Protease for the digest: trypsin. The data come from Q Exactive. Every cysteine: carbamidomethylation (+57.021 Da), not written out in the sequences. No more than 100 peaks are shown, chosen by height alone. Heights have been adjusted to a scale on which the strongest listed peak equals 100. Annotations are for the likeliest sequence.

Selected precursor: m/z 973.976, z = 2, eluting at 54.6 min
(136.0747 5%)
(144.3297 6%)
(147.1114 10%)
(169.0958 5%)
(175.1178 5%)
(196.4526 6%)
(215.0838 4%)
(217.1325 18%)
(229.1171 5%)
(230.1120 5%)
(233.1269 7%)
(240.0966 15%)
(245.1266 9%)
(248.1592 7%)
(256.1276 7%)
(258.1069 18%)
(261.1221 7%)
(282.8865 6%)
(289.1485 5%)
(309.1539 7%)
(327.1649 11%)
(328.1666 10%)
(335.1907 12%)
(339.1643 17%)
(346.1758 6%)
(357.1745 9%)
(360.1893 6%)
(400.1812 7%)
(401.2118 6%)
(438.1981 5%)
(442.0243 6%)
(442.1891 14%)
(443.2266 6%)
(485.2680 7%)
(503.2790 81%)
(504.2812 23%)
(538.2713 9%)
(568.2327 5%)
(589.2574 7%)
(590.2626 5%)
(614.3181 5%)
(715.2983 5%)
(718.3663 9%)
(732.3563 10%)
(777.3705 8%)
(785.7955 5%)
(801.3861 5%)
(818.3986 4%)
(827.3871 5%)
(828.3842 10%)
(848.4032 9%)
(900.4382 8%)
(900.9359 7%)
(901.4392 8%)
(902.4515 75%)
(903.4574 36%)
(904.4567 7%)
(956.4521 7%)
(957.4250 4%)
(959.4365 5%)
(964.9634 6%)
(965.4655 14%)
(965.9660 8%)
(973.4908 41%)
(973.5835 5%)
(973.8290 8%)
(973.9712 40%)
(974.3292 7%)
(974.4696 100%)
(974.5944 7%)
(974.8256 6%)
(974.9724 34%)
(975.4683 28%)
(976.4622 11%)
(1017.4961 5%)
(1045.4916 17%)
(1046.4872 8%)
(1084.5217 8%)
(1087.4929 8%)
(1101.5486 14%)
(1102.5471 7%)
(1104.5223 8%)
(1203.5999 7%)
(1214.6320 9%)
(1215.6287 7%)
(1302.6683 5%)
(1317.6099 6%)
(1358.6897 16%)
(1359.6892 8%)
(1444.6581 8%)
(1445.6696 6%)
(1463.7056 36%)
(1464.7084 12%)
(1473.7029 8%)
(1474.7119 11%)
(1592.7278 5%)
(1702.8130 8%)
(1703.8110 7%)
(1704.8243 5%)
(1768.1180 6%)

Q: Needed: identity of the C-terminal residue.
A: Lysine, symbol K.

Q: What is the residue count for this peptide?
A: Number of residues: 19.

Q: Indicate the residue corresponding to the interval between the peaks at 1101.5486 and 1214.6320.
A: A difference of 113.0834 is observed; it matches leucine or isoleucine (L/I), residue mass 113.0841.

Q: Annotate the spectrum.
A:
503.2790 y_5
902.4515 y_9
973.9712 precursor^2
903.4574 y_9 M+1
504.2812 y_5 M+1
217.1325 a_2
1045.4916 b_10
1358.6897 y_14
1101.5486 y_11
442.1891 internal PTQD
965.4655 precursor-NH3^2
335.1907 y_3
327.1649 internal PTQ
1474.7119 y_15 M+1
147.1114 y_1
828.3842 b_8-H2O
1214.6320 y_12
718.3663 y_7
245.1266 b_2
357.1745 internal PAST
965.9660 precursor-NH3^2 M+1
1046.4872 b_10 M+1
900.4382 y_18^2
901.4392 y_18^2 M+2
1702.8130 y_17
1444.6581 b_14
1359.6892 y_14 M+1
1084.5217 y_11-NH3
1473.7029 y_15
248.1592 y_2
485.2680 y_5-H2O
1215.6287 y_12 M+1
1102.5471 y_11 M+1
589.2574 b_5
900.9359 y_18^2 M+1
309.1539 internal PTQ-H2O
904.4567 y_9 M+2
1703.8110 y_17 M+1
400.1812 internal PSSQ
256.1276 internal APS
1445.6696 b_14 M+1
964.9634 precursor-H2O^2
346.1758 b_3
801.3861 y_16^2
169.0958 internal AP
715.2983 b_7-H2O
230.1120 internal TQ
590.2626 b_5 M+1
1704.8243 y_17 M+2
1017.4961 a_10
957.4250 b_9-NH3

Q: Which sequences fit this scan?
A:
1. FPTQDGSLQAPSSQPASTK (very strong, 99%)

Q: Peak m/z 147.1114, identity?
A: The ion y_1 gives the peak at m/z 147.1114; it corresponds to the last residue (K), charge 1+.

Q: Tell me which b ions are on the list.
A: b2, b3, b5, b10 and b14.